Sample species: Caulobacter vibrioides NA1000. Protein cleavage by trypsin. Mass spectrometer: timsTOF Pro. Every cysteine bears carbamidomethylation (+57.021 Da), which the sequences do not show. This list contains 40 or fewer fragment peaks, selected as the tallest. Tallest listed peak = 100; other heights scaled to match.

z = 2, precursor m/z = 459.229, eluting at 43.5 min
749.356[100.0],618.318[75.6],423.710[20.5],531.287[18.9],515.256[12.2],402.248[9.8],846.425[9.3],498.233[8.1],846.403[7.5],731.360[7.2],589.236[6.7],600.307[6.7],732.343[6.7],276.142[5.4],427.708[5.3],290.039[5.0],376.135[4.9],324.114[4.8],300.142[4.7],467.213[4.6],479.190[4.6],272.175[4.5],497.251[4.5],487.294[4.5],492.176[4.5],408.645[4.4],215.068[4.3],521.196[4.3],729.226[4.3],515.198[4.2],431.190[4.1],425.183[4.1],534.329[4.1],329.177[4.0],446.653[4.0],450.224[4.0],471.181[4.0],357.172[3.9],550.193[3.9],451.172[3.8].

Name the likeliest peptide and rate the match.
APMSEVAGR
Chance of being right: 99%

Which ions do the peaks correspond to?
y4 at 402.25, y5 at 531.29, y6 at 618.32, y7 at 749.36, y8 at 846.40, y8++ at 423.71, b3 at 300.14, y6-H2O at 600.31, y7-H2O at 731.36, y7-NH3 at 732.34, p-H2O++ at 450.22